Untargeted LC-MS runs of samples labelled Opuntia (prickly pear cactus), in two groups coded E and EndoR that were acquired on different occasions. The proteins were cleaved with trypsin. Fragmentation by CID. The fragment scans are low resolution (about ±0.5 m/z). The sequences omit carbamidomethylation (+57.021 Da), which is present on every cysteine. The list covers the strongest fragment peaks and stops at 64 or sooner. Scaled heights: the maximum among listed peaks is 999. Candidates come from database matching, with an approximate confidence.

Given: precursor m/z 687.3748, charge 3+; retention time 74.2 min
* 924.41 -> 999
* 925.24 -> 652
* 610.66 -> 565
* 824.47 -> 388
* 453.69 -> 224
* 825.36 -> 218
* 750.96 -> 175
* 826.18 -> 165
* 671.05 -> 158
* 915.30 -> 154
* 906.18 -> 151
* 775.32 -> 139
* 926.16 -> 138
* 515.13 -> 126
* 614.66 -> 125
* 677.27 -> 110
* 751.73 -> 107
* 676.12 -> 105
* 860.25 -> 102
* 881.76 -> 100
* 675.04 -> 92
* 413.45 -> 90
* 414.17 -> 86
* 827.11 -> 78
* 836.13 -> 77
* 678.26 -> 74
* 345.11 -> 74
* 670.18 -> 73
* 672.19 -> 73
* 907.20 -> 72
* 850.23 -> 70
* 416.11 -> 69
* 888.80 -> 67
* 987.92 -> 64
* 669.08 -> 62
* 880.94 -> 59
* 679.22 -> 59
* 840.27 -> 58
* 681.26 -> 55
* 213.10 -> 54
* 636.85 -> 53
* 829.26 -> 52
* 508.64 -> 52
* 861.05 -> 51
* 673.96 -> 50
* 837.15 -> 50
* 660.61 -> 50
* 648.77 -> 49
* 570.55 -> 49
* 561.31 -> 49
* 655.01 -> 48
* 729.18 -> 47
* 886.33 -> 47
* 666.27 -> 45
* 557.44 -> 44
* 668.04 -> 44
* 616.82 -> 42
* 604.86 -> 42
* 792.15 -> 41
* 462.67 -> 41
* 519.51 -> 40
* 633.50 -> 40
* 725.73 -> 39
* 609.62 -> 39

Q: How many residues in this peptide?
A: 19 amino acid residues.

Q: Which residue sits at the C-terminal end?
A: K (lysine).

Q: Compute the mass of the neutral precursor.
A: 2059.103 Da, where the mass equals 3 times (m/z − 1.00728).

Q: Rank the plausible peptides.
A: VLSLFLDYALVPGSEAHTK
Confidence: 99%

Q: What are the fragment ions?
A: 729.18: y7, 636.85: y12++, 750.96: y14++, 824.47: y15++, 880.94: y16++, 924.41: y17++, 213.10: b2, 666.27: b12++, 915.30: y17-H2O++, 610.66: y17-H2O+++

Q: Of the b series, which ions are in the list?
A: b2 and b12.